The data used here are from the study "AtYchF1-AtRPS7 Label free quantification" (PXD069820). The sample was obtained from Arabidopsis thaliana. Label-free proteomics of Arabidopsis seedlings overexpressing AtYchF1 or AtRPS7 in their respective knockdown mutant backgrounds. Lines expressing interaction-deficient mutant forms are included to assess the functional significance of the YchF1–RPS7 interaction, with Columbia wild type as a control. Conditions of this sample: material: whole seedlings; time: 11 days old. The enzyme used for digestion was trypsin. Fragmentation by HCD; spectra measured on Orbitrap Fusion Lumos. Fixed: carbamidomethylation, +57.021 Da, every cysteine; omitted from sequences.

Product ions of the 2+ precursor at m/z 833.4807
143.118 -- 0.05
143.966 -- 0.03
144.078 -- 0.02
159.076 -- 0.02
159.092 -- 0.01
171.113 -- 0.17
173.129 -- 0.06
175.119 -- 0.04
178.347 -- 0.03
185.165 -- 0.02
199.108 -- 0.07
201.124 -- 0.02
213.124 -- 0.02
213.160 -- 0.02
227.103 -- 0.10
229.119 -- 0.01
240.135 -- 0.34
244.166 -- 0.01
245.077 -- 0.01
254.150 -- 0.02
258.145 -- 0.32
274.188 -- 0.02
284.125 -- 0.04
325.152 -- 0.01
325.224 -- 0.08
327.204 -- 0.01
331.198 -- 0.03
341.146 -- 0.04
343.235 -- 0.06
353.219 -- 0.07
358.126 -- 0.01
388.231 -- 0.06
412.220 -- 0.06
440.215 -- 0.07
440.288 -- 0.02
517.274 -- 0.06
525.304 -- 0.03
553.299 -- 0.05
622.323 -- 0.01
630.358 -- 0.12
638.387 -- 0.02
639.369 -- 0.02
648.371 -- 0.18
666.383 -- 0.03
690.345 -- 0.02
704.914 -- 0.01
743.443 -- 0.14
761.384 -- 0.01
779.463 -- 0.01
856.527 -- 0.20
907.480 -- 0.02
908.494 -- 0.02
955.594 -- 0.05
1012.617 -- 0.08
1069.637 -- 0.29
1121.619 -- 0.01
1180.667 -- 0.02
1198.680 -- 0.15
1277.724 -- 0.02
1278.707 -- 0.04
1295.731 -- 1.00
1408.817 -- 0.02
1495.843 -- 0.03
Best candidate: VASLPEGGVLLLENVR 0.99
Modifications: none; Molecular formula: C74H128N20O23; Monoisotopic mass: 1664.9461 Da; Mass error: +0.4 ppm; Intensity explained: 85%; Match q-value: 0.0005; Neutral mass: 1664.947 Da; Order not shown by the fragments: V1-A2
Annotation:
1295.73 → y12
240.14 → b3-H2O
258.15 → b3
1069.64 → y10
856.53 → y7
648.37 → y12++
171.11 → b2
1198.68 → y11
743.44 → y6
630.36 → y5
227.10 → int PE
1012.62 → y9
199.11 → int PE-CO
440.22 → int PEGGV
353.22 → b4-H2O
517.27 → y4
388.23 → y3
173.13 → int SL-CO
143.12 → a2
553.30 → int PEGGVL
955.59 → y8
341.15 → int PEGG
284.13 → int PEG
175.12 → y1
1495.84 → y14
1277.72 → y12-H2O
201.12 → int SL
639.37 → y12-H2O++
1180.67 → y11-H2O
274.19 → y2
185.17 → int VL-CO
213.16 → int VL
1408.82 → y13
159.08 → int AS
327.20 → int GGVL
704.91 → y13++